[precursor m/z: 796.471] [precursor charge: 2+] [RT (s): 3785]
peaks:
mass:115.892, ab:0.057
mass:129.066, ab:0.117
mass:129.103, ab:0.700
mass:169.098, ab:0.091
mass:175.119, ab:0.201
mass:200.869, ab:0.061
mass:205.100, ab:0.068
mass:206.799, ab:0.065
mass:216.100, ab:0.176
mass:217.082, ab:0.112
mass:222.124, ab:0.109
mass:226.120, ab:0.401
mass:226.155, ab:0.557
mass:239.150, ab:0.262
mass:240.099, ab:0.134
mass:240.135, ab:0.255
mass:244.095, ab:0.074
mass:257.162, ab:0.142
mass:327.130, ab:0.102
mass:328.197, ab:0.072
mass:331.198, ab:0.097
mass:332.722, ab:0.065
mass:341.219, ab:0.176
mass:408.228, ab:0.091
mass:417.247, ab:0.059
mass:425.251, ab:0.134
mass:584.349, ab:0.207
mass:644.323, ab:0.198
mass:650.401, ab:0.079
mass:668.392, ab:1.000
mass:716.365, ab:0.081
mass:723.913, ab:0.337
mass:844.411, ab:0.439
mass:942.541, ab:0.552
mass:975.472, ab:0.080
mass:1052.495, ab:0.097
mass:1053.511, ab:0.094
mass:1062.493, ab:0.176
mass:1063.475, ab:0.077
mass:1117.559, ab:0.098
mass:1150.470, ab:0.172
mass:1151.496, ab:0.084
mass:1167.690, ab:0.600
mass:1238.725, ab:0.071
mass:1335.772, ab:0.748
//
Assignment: KQPAPKPTALVTQGR 90%
Mods: none; Molecular formula: C70H122N22O20; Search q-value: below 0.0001; Species: Mus musculus; Measured neutral mass: 1590.927 Da
Assigned peaks: int PA 169.098, y1 175.119, int QP 226.120, int PK 226.155, b2-H2O 239.150, b2-NH3 240.135, b2 257.162, b4-NH3 408.228, b4 425.251, y11^2 584.349, b6 650.401, y13^2 668.392, y14-NH3^2 723.913, y9 942.541, y11 1167.690, y12 1238.725, y13 1335.772

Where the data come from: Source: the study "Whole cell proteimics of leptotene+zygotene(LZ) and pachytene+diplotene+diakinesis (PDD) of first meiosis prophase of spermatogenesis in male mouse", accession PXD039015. Biological source: Mus musculus. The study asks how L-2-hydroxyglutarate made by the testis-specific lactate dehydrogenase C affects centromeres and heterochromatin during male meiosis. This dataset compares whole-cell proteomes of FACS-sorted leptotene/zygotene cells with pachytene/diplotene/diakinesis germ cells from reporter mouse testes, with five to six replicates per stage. Enzymatic digestion was performed using trypsin. Run on Q Exactive Plus, fragmented with HCD.